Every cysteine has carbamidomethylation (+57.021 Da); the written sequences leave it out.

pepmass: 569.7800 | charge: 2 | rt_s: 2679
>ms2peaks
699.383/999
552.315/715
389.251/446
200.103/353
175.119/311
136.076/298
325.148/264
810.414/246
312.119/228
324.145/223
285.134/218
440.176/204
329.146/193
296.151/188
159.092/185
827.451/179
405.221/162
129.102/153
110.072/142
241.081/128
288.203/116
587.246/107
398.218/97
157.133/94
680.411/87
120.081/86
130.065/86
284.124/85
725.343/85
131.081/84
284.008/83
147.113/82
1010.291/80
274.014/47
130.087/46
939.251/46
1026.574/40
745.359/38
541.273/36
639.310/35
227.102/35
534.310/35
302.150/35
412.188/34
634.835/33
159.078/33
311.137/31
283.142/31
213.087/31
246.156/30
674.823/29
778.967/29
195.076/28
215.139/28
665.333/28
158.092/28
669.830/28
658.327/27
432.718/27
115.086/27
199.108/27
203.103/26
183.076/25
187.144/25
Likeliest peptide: (pyro)-QEAQFYTLR [0.99]
Mods: cyclisation to pyroglutamate on the N-terminus
Chemical formula: C52H75N13O16
Precursor mass error: -0.0 ppm
Protein match: Xaa-Arg dipeptidase (PM20D2, Q8IYS1)
Residues: 388-396
Protein's organism: Homo sapiens
Neutral mass: 1137.545 Da
Order not shown by the fragments: Q1-E2
Fragment assignments:
175.119: y1
288.203: y2
389.251: y3
552.315: y4
699.383: y5
241.081: b2
312.119: b3
440.176: b4
587.246: b5
158.092: y1-NH3
810.414: y6-NH3
405.221: y6-H2O++
213.087: a2
284.124: a3
187.144: internal TL-CO
200.103: internal AQ
215.139: internal TL
283.142: internal FY-CO
311.137: internal FY
329.146: internal EAQ
412.188: internal FYT
120.081: imm F
136.076: imm Y

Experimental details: The specimen is from Homo sapiens. Acquired with HCD fragmentation.